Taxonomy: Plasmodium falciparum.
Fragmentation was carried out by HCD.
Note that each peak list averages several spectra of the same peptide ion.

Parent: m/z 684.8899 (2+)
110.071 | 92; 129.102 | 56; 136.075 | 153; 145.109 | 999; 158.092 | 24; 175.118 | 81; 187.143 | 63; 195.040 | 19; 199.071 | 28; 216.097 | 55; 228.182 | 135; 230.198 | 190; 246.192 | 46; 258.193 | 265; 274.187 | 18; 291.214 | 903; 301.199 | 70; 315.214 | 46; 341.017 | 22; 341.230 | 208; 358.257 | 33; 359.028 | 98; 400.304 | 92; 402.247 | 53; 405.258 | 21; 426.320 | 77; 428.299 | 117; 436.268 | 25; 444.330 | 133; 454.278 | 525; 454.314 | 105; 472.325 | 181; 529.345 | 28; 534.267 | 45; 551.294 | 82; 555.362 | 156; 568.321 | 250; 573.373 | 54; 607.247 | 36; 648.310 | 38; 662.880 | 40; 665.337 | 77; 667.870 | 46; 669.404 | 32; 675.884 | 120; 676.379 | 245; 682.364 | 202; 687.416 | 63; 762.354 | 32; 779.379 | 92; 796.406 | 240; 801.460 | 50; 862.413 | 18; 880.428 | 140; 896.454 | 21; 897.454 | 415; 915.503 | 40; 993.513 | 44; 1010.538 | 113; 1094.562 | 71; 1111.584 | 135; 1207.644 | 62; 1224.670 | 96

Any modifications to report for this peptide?
Yes: an iTRAQ 4-plex tag on the N-terminus and an iTRAQ 4-plex tag on K9.

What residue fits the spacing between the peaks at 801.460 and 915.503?
Taking the difference yields 114.043, in agreement with asparagine (N), residue mass 114.043.

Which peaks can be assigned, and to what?
136.075 Imm-Y
145.109 intact tag
216.097 TN internal
230.198 a(1)+
258.193 b(1)+
274.187 y(1)-NH3+
291.214 y(1)+
341.230 b(2)-H2O+
436.268 y(2)-H2O+
444.330 a(3)+
454.278 y(2)+
454.314 b(3)-H2O+
472.325 b(3)+
551.294 y(3)-NH3+
555.362 b(4)-H2O+
568.321 y(3)+
573.373 b(4)+
665.337 y(4)-NH3+
669.404 b(5)-H2O+
675.884 precursor-H2O++
676.379 precursor-NH3++
682.364 y(4)+
687.416 b(5)+
779.379 y(5)-NH3+
796.406 y(5)+
801.460 b(6)+
880.428 y(6)-NH3+
897.454 y(6)+
915.503 b(7)+
993.513 y(7)-NH3+
1010.538 y(7)+
1094.562 y(8)-NH3+
1111.584 y(8)+

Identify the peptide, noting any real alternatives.
(+144.10)-LTITNNNYK(+144.10)
ID confidence: 99%
Other contenders: none